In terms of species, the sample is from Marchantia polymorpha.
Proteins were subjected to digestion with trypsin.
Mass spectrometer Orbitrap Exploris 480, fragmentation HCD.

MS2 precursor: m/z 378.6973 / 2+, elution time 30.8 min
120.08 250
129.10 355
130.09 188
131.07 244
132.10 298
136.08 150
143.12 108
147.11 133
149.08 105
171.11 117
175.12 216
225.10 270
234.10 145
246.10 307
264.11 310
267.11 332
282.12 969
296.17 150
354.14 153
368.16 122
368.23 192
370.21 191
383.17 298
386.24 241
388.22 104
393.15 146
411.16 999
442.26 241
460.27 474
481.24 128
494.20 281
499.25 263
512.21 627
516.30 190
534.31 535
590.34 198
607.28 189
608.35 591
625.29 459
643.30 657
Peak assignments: 132.10: y1, 499.25: y4, 643.30: y6, 171.11: b2, 625.29: b6, 481.24: y4-H2O, 607.28: b6-H2O, 143.12: a2
Ranking:
1) IGSHETL, probable
Mass error: -1.7 ppm
Intensity explained: 19%
Neutral mass: 755.380 Da
Residues the ladder does not order: H4-T6